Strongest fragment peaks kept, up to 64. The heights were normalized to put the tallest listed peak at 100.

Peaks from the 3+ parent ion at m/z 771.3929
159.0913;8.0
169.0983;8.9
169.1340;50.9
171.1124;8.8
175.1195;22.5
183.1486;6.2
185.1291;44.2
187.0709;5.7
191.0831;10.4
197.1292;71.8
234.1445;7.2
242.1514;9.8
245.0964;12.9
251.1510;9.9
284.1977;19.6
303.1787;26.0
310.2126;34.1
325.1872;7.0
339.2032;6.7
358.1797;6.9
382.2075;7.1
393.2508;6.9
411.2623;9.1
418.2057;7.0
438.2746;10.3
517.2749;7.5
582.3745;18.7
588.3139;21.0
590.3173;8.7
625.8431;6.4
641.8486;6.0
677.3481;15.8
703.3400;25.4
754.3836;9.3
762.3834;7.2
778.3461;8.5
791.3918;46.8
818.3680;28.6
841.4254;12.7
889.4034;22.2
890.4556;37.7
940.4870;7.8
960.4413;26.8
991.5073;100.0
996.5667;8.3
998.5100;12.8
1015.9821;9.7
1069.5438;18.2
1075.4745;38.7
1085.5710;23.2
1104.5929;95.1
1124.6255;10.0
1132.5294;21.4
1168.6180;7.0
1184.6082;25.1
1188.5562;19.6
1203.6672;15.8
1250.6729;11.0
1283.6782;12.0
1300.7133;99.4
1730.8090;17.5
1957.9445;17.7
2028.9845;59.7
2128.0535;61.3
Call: ALVAARPPGYQLDAADDAVDAGR [99%]
Modified residues: none | Mass error: +0.5 ppm | Matched intensity: 36% | From protein: Transcriptional regulatory protein EmbR (embR3, A0ABY3YW19) | Position in protein: 83-105 | Observed mass: 2311.157 Da
Fragment ions: y1+ (175.1195), b2+ (185.1291), internal VAA (242.1514), b3+ (284.1977), y3+ (303.1787), y4+ (418.2057), y5+ (517.2749), b6+ (582.3745), y6+ (588.3139), y7+ (703.3400), y8+ (818.3680), y9+ (889.4034), y10+ (960.4413), b10+ (996.5667), y11+ (1075.4745), b11+ (1124.6255), y12+ (1188.5562), y17+ (1730.8090), y19+ (1957.9445), y20+ (2028.9845), y21+ (2128.0535)

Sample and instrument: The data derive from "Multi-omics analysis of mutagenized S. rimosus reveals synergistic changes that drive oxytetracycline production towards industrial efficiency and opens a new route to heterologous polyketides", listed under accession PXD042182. The analysed material came from Streptomyces rimosus subsp. rimosus. Recorded for this sample: material: cells. Proteins were digested with trypsin. MS instrument: Q Exactive HF. Note that fragments of known charge are reported as if singly charged.